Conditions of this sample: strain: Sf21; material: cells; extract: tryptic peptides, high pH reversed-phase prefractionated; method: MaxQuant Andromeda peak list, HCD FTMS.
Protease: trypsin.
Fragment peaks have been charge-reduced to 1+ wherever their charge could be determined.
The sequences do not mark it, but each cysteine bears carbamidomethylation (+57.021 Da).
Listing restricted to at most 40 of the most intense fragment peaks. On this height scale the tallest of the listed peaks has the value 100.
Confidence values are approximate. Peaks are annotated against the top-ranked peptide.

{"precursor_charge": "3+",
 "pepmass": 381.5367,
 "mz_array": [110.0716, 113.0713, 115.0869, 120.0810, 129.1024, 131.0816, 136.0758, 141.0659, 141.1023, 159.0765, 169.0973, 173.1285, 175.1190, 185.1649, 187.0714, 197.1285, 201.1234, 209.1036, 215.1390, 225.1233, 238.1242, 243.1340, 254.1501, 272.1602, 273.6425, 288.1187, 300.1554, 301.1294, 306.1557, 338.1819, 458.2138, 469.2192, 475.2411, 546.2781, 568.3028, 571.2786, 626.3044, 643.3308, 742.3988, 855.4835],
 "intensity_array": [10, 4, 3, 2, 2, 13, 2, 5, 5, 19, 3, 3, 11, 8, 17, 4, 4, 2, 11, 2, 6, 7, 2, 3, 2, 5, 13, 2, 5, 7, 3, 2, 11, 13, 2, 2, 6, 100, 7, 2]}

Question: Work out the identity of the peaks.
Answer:
mz,ion
110.0716,imm(H)
131.0816,a2
136.0758,imm(Y)
141.0659,b2-H2O
141.1023,int PA-CO
159.0765,b2
169.0973,int PA
175.1190,y1
187.0714,int GE
197.1285,int VP
209.1036,int AH
215.1390,int EL-CO
225.1233,int EL-H2O
238.1242,y3++
243.1340,int EL
273.6425,y4++
288.1187,b3
300.1554,int GEL
301.1294,int HY
306.1557,int PAH
338.1819,y2
458.2138,y3-NH3
469.2192,int PAHY
475.2411,y3
546.2781,y4
626.3044,y5-NH3
643.3308,y5
742.3988,y6
855.4835,y7

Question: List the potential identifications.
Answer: TGELVPAHYR (99%)